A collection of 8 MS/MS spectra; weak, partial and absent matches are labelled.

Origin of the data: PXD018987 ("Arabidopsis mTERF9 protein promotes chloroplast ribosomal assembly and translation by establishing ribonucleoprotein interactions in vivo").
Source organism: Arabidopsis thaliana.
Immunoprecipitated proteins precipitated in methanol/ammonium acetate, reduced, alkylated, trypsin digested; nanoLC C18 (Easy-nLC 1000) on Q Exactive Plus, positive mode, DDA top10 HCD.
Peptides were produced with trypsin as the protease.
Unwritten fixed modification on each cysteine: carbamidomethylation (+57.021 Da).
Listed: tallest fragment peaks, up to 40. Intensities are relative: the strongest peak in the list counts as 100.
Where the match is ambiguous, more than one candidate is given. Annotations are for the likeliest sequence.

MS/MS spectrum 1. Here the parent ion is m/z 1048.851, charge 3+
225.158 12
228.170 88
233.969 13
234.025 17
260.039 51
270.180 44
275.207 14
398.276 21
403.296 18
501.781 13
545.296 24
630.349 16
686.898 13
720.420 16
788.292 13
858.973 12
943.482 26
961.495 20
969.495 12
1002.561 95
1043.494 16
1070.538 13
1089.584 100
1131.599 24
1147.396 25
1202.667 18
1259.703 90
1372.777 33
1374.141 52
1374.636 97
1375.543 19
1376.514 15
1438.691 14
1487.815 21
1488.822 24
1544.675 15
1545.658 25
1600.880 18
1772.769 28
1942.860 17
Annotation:
* 275.207 = y2 +KK
* 403.296 = y3 +K
* 720.420 = y6 +TSE
* 1002.561 = y9 +PNA
* 501.781 = y9 2+
* 1089.584 = y10 +S
* 545.296 = y10 2+
* 1202.667 = y11 +I
* 1259.703 = y12 +G
* 630.349 = y12 2+
* 1372.777 = y13 +L
* 686.898 = y13 2+
* 1487.815 = y14 +D
* 1600.880 = y15 +L
* 1374.141 = y25 2+
* 270.180 = b3 +GIV
* 398.276 = b4 +K
* 969.495 = b9
* 1070.538 = b10 +T
* 1544.675 = b14
* 1772.769 = b16 +LD
* 1942.860 = b18 +LG
* 228.170 = int. VK
* 1374.636 = y25 2+ 13C
* 1488.822 = y14 13C
Call: GIVKPEESETDEDDLDLGISPNATSEKKK [0.99]
Modifications: none; Molecular formula: C132H218N34O54

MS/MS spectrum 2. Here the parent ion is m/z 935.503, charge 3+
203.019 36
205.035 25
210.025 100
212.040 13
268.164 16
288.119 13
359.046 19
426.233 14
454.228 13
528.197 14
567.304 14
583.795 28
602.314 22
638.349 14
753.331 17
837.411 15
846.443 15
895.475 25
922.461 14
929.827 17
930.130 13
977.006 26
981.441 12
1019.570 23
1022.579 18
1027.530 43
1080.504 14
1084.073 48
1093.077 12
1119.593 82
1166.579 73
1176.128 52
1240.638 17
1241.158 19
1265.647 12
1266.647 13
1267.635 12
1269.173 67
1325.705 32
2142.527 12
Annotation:
* 837.411 = y7
* 895.475 = y15 2+
* 977.006 = y16 2+ +Y
* 1027.530 = y17 2+ +T
* 1084.073 = y18 2+ +L
* 1119.593 = y19 2+ +A
* 1176.128 = y20 2+ +L
* 1240.638 = y21 2+ +E
* 1269.173 = y22 2+ +G
* 846.443 = y22 3+
* 1325.705 = y23 2+ +L
* 268.164 = b3 +GPL
* 454.228 = b5 +GE
* 567.304 = b6 +L
* 638.349 = b7 +A
* 426.233 = a5
* 929.827 = prec-NH3 3+
Call: GPLGELALTYPREVELTKEESGFLR [0.90]
Modifications: none; Molecular formula: C126H202N32O40

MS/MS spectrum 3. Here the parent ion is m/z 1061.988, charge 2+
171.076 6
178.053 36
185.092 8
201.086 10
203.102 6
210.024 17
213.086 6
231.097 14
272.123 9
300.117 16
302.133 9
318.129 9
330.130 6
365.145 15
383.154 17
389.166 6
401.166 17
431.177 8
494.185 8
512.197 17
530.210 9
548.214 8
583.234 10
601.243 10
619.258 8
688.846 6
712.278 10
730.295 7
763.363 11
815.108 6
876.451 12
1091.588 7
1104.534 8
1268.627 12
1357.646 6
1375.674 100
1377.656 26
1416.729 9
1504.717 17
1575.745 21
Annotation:
* 763.363 = y6
* 876.451 = y7 +L
* 1375.674 = y12
* 1504.717 = y13 +E
* 1575.745 = y14 +A
* 231.097 = b2 +ET
* 318.129 = b3 +S
* 548.214 = b5 +TE
* 619.258 = b6 +A
* 213.086 = b2-H2O
* 300.117 = b3-H2O
* 401.166 = b4-H2O
* 530.210 = b5-H2O
* 601.243 = b6-H2O
* 203.102 = a2
* 185.092 = int. PS
* 201.086 = int. EA
* 272.123 = int. PSS
* 302.133 = int. TEA
* 330.130 = int. EAE
* 389.166 = int. STEA
* 431.177 = int. TEAE
Call: ETSTEAEPSSEVLNEMIEK [0.90]
Modifications: none; Molecular formula: C87H143N21O38S

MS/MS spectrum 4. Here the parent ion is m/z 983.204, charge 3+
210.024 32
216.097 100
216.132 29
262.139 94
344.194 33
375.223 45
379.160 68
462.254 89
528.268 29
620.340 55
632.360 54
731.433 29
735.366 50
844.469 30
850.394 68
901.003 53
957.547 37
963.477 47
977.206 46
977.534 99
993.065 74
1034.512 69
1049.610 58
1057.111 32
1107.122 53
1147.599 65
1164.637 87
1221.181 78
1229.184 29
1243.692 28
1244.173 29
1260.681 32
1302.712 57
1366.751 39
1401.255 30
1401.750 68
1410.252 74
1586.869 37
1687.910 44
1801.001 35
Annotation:
* 262.139 = y2 +DK
* 375.223 = y3 +L
* 462.254 = y4 +S
* 632.360 = y6 +GL
* 731.433 = y7 +V
* 1586.869 = y15
* 1687.910 = y16 +T
* 844.469 = y16 2+
* 1801.001 = y17 +L
* 901.003 = y17 2+
* 957.547 = y18 2+ +I
* 993.065 = y19 2+ +A
* 1049.610 = y20 2+ +I
* 1107.122 = y21 2+ +D
* 1164.637 = y22 2+ +D
* 1221.181 = y23 2+ +L
* 1302.712 = y24 2+ +Y
* 1366.751 = y25 2+ +Q
* 1410.252 = y26 2+ +S
* 216.132 = b2 +KS
* 344.194 = b3 +Q
* 620.340 = b5 +YL
* 735.366 = b6 +D
* 850.394 = b7 +D
* 963.477 = b8 +I
* 1034.512 = b9 +A
* 1147.599 = b10 +I
* 1260.681 = b11 +L
* 1243.692 = b23 2+
* 1401.255 = b26 2+ +SLD
* 977.206 = prec-H2O 3+
* 977.534 = prec-NH3 3+
* 216.097 = int. SQ
* 379.160 = int. SQY
* 1401.750 = b26 2+ 13C
Call: KSQYLDDIAILTGATVIREEVGLSLDK [0.99]
Modifications: none; Molecular formula: C130H219N33O44

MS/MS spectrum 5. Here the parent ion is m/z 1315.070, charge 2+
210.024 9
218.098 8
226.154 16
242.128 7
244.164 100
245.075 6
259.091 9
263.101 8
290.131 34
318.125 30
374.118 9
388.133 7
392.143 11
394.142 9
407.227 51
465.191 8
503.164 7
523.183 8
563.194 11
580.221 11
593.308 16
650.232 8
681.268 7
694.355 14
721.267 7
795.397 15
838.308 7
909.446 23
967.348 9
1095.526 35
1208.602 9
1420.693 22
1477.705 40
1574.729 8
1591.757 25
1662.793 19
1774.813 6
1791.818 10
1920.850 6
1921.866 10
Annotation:
* 244.164 = y2 +PK
* 407.227 = y3 +Y
* 593.308 = y4 +W
* 694.355 = y5 +T
* 795.397 = y6 +T
* 909.446 = y7 +N
* 1095.526 = y8 +W
* 1208.602 = y9 +I
* 1420.693 = y11 +PD
* 1477.705 = y12 +G
* 1591.757 = y13 +N
* 1662.793 = y14 +A
* 1791.818 = y15 +E
* 1920.850 = y16 +E
* 318.125 = b2 +WM
* 465.191 = b3 +F
* 580.221 = b4 +D
* 838.308 = b6 +EE
* 967.348 = b7 +E
* 226.154 = y2-H2O
* 1574.729 = y13-NH3
* 1774.813 = y15-NH3
* 290.131 = a2
* 245.075 = int. DE
* 259.091 = int. EE
* 263.101 = int. FD
* 374.118 = int. DEE
* 388.133 = int. EEE
* 392.143 = int. FDE
* 394.142 = int. MFD
* 503.164 = int. DEEE
* 523.183 = int. MFDE
* 1921.866 = y16 13C
Call: WMFDEEEANGPDIWNTTWYPK [0.99]
Modifications: none; Molecular formula: C122H161N27O37S; Organism: Arabidopsis thaliana

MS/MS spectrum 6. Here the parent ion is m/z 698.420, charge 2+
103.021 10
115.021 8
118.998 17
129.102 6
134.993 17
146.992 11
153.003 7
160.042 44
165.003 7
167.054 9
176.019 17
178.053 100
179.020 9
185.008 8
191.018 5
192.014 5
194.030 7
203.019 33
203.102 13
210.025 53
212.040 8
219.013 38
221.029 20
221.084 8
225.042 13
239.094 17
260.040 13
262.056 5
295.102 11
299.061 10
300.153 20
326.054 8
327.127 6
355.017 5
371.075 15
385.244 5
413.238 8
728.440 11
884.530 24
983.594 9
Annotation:
* 728.440 = y7
* 884.530 = y9 +GV
* 983.594 = y10 +V
* 300.153 = b3 +LAD
* 413.238 = b4 +L
* 385.244 = a4
Call: LADLVGVTLGPKGR [0.90]
Modifications: none; Molecular formula: C62H110N18O18

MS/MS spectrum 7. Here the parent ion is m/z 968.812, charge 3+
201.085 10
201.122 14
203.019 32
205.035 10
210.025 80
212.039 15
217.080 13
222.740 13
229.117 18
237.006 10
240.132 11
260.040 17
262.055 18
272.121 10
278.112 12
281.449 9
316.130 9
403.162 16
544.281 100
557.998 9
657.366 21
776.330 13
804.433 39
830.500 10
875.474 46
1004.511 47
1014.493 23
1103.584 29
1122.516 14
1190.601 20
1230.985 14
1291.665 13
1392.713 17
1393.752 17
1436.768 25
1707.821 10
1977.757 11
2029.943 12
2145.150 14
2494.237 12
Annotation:
* 544.281 = y5
* 657.366 = y6 +I
* 804.433 = y7 +F
* 875.474 = y8 +A
* 1004.511 = y9 +E
* 1103.584 = y10 +V
* 1190.601 = y11 +S
* 1291.665 = y12 +T
* 1392.713 = y13 +T
* 776.330 = b7
* 1122.516 = b10 +KFA
* 2029.943 = b19
* 201.085 = int. EA
* 201.122 = int. VE-CO
* 217.080 = int. SE
* 229.117 = int. VE
Call: GMKSENEKFAGGLYTTSVEAFIPNTGR [0.90]
Modifications: none; Molecular formula: C127H198N34O42S

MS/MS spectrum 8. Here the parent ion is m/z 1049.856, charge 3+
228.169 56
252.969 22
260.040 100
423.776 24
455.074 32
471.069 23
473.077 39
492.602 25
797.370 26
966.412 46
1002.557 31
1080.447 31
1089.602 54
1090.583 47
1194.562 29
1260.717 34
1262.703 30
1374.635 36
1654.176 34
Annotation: no ion series assigned
Call: no reliable match